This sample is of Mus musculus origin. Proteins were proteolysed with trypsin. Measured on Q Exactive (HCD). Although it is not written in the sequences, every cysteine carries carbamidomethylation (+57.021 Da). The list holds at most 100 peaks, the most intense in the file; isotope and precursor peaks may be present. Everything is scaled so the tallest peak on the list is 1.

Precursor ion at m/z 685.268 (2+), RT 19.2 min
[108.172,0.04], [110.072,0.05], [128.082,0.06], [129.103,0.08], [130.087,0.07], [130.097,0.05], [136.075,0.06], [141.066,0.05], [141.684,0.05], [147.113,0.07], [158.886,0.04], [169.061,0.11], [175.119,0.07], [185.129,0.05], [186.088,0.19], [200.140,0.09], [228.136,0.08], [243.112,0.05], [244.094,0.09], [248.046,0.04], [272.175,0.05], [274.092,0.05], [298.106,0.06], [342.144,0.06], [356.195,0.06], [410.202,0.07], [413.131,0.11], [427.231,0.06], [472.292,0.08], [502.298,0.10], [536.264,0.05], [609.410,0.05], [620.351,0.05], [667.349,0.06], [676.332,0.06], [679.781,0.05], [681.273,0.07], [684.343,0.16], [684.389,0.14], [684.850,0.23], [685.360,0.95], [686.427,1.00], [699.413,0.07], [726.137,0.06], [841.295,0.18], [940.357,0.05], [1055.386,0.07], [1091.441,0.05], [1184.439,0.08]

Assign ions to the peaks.
y1 = 147.113; y5 = 681.273; y6 = 841.295; y7 = 940.357; y8 = 1055.386; y9 = 1184.439; b2 = 186.088; y1-18 = 129.103; y1-17 = 130.087; b2-17 = 169.061; b3-17 = 298.106; b4-17 = 413.131

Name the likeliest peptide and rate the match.
ANEDVCQDCMK, 99%

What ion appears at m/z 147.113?
The peak at m/z 147.113 is y1: the last residue (K), charge 1+.